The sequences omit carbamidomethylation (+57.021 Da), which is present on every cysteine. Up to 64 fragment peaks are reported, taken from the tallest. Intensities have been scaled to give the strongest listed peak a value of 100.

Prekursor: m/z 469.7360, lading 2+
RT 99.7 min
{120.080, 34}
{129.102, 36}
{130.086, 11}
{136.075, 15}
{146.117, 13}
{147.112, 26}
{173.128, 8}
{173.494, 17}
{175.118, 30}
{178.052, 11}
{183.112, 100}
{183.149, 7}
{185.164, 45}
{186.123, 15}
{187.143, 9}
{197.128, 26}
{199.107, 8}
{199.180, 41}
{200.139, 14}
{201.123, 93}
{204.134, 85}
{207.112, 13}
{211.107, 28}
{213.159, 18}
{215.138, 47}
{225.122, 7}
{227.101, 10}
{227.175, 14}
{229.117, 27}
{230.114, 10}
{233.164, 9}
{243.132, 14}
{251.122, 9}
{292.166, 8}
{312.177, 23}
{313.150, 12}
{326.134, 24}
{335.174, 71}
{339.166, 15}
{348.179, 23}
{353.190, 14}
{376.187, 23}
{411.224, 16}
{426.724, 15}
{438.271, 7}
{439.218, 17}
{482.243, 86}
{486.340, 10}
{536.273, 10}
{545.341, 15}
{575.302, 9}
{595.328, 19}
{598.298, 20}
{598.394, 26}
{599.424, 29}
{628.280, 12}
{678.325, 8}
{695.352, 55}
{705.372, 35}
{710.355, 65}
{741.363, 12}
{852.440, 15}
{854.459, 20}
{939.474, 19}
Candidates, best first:
- EVDLFMGK: 99%
Mass error: -0.5 ppm
Bond coverage: 6 of 7
Taxon: Mus musculus
Precursor neutral mass: 937.457 Da
Residues the ladder does not order: E1-V2
Interpreted peaks: {"120.080": "imm F", "129.102": "y1-H2O", "130.086": "y1-NH3", "147.112": "y1", "186.123": "y2-H2O", "201.123": "a2", "204.134": "y2", "211.107": "b2-H2O", "229.117": "b2", "326.134": "b3-H2O", "335.174": "y3", "376.187": "internal DLF", "439.218": "b4-H2O", "482.243": "y4", "595.328": "y5", "710.355": "y6"}

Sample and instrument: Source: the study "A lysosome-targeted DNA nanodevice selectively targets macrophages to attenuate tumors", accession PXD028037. Species sampled: Mus musculus. The study asks why tumor-associated macrophages cross-present antigens poorly, linking this to hyperactive lysosomal cysteine protease activity, and tests a lysosome-targeted DNA nanodevice (E64-DNA) that inhibits these proteases in mouse tumor models. Proteomics compared whole-cell lysates of M1 and M2 bone marrow-derived macrophages and sorted M1-like and M2-like tumor-associated macrophages. Enzyme used for proteolysis: trypsin. MS instrument: Orbitrap Fusion Lumos | fragmentation: HCD.